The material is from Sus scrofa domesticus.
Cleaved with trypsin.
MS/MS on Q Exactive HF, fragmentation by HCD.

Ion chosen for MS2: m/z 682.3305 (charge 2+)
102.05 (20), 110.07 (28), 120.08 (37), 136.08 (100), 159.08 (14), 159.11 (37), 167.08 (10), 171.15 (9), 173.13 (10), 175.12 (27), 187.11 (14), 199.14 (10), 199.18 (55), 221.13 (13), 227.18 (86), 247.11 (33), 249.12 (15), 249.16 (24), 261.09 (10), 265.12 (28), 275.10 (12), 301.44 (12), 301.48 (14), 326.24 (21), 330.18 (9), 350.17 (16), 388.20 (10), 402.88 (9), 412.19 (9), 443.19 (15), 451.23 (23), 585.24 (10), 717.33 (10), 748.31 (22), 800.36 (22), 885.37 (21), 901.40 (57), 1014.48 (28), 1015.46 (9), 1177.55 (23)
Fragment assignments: y(1) +R 175.12 | y(3) +FE 451.23 | y(6) +FSD 800.36 | y(7) +T 901.40 | y(8) +I 1014.48 | y(9) +Y 1177.55 | b(2) +SV 187.11 | b(3) +Y 350.17 | a(2) 159.11 | int TF-CO 221.13 | int TF 249.12 | imm(E) 102.05 | imm(F) 120.08 | imm(Y) 136.08
Potential peptides:
1) SVYITFSDFER (0.99)
Error: +0.6 ppm | Bonds covered: 6 of 10 | Order not fixed by the main ion series: S1-V2, F6-D8, F9-E10